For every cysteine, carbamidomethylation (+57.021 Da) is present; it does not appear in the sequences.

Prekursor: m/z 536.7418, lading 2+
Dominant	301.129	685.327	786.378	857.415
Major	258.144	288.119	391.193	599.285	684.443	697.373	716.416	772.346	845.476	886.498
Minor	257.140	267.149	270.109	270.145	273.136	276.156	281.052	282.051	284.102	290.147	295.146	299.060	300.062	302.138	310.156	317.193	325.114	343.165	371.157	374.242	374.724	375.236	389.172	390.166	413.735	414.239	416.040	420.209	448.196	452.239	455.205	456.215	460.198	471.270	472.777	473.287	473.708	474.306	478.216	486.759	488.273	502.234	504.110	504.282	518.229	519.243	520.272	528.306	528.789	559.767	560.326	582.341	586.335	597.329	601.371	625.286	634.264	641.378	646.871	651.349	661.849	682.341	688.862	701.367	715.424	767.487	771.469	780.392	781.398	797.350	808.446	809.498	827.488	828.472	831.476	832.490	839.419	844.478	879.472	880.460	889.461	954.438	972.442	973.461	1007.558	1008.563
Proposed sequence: YHFFSDEK [high]
Mods: none
Formula: C51H65N11O15
Theoretical neutral mass: 1071.4662 Da
Share of listed intensity explained: 17%
Bond coverage: 5 of 7
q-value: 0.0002
Neutral mass: 1071.469 Da
Residues whose order the peaks leave open: S5-D6, E7-K8
Peak assignments: 258.14 -> y2-H2O+; 273.14 -> a2+; 276.16 -> y2+; 301.13 -> b2+; 390.17 -> b6-H2O++; 420.21 -> a3+; 448.20 -> b3+; 455.21 -> y7++; 460.20 -> y4-H2O+; 478.22 -> y4+; 625.29 -> y5+; 772.35 -> y6+
Likely also present: TDATFFTDR (2+, m/z 537.25): 288.12 -> b3+; 290.15 -> y2+; 391.19 -> y3+; 685.33 -> y5+; 786.38 -> y6+; 857.42 -> y7+; 972.44 -> y8+

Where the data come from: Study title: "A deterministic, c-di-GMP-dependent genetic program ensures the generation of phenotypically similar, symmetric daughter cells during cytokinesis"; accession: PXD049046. Material from Myxococcus xanthus was analysed. The sample: material: cells; treatment: biotin 100 µM and cephalexin 35 µg/ml; time: 4 h; medium: 1% CTT liquid medium; extract: streptavidin enrichment of biotinylated proteins, on-bead tryptic digest. Proteolytic enzyme: trypsin. Acquired on Orbitrap Exploris 480 with HCD.